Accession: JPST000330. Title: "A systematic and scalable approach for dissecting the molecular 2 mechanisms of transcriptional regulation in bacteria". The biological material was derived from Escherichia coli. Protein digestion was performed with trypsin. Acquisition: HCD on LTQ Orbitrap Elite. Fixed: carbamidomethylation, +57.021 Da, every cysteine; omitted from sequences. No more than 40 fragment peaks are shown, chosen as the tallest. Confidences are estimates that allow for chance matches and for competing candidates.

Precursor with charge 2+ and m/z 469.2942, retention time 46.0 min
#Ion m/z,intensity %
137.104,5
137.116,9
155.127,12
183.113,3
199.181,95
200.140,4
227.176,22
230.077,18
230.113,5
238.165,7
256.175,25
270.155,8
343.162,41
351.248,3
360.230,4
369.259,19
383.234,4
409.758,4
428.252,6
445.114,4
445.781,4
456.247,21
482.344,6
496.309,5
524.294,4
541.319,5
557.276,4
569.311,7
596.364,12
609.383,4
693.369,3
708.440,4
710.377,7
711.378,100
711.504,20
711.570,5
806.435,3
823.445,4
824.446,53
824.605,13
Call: LLDNLLTK(+8.01)
ID confidence: confident
Molecular formula: C36[13C]6H76N8[15N]2O13; Calculated mass: 936.5735 Da; Precursor neutral mass: 936.574 Da
Fragment assignments:
y1	155.13
y2	256.18
y3	369.26
y4	482.34
b2	227.18
b4	456.25
y1-H2O	137.12
y2-H2O	238.17
y3-H2O	351.25
a2	199.18
a4	428.25
internal-LDN	343.16